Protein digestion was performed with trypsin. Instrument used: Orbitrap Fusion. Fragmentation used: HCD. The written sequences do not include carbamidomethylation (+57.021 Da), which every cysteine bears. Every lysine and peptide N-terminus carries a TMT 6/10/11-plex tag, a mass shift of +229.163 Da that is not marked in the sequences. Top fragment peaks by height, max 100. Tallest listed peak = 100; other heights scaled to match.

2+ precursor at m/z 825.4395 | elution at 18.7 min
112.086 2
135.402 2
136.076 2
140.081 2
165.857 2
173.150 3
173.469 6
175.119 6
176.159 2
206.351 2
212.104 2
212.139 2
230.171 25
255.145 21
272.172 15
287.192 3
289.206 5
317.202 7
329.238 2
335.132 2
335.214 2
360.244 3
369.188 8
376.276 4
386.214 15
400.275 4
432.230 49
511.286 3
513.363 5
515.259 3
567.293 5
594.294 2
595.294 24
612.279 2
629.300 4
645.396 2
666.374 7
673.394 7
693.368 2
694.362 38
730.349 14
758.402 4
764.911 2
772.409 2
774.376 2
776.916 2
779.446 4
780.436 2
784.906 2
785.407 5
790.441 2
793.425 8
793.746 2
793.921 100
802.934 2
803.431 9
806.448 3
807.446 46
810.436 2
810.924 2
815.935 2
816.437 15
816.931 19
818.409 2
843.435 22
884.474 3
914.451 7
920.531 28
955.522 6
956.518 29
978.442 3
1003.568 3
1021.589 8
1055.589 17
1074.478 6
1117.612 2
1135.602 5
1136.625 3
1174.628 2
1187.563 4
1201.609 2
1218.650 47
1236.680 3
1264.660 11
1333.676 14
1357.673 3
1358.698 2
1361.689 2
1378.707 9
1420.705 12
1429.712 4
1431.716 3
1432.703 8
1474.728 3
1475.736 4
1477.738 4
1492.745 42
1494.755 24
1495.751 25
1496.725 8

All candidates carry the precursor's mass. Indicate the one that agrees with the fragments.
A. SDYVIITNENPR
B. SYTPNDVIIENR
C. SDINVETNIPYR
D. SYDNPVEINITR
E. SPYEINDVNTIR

A fits best. How many b and y ions match? 19 for A, 5 for B, 6 for C, 6 for D and 4 for E.

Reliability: 0.99
Marked peaks:
- 175.12: y1
- 272.17: y2
- 386.21: y3
- 515.26: y4
- 629.30: y5
- 730.35: y6
- 843.44: y7
- 956.52: y8
- 1055.59: y9
- 1218.65: y10
- 1333.68: y11
- 317.20: b1
- 432.23: b2
- 595.29: b3
- 694.36: b4
- 807.45: b5
- 920.53: b6
- 1264.66: b9
- 1378.71: b10
- 255.15: y2-NH3
- 369.19: y3-NH3
- 612.28: y5-NH3
- 1003.57: b7-H2O
- 1117.61: b8-H2O
- 1361.69: b10-NH3
- 289.21: a1
- 567.29: a3
- 779.45: a5
- 816.44: prec-H2O^2+
- 816.93: prec-NH3^2+
- 212.10: NP internal
- 112.09: immonium R-NH3
- 136.08: immonium Y
- 230.17: intact tag
Further peaks fit a co-eluting peptide: GLLCPNAPNM[Oxidation]YR (2+, m/z 825.92): b2 400.28, b3 513.36, b4 673.39, b7 955.52, y8 978.44